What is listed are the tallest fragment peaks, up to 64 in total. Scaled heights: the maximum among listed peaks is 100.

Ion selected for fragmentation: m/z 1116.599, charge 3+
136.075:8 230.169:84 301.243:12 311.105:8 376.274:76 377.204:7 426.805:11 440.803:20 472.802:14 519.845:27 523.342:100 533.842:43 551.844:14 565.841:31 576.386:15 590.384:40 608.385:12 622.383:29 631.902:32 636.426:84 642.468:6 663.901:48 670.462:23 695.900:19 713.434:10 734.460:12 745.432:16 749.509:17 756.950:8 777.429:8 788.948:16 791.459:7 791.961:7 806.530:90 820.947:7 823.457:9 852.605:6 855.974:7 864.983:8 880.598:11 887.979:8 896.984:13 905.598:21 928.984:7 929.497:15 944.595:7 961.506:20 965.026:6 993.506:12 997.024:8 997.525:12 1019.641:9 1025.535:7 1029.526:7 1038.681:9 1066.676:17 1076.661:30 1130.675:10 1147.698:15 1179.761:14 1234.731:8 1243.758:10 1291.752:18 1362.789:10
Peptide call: [+229.1629]-M[+15.9949]K[+229.1629]PLWIM[+15.9949]YSSEEAGSAGNVGIIFK[+229.1629]
Chance of being right: 99%
Mods: a TMT 6/10/11-plex tag on the N-terminus, oxidation on M1, a TMT 6/10/11-plex tag on K2, oxidation on M7 and a TMT 6/10/11-plex tag on K24; Cleavages seen: 21 of 23; Order not shown by the fragments: P3-L4, S10-E11
Peak labels:
mz,ion
136.08,imm Y
230.17,intact tag
311.11,int(M[+15.9949]Y)
376.27,y1
377.20,b1
472.80,b4 2+
523.34,y2
565.84,b5 2+
622.38,b6 2+
636.43,y3
670.46,b2-CH4SO
695.90,b7 2+
734.46,b2
749.51,y4
777.43,b8 2+
806.53,y5
820.95,b9 2+
880.60,b4-CH4SO
905.60,y6
928.98,b11 2+
944.60,b4
993.51,b12 2+
1019.64,y7
1066.68,b5-CH4SO
1076.66,y8
1130.68,b5
1147.70,y9
1179.76,b6-CH4SO
1234.73,y10
1243.76,b6
1291.75,y11
1362.79,y12

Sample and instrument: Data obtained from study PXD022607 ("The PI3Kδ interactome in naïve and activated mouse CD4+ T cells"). In terms of species, the sample is from Mus musculus. Conditions of this sample: material: CD4+ T cell blasts; extract: streptavidin affinity purification; mixed: p110δ-AviTag vs control pull-down, unstimulated vs TCR-stimulated. Digestion was done with trypsin. Fragmentation: HCD; instrument: Q Exactive Plus.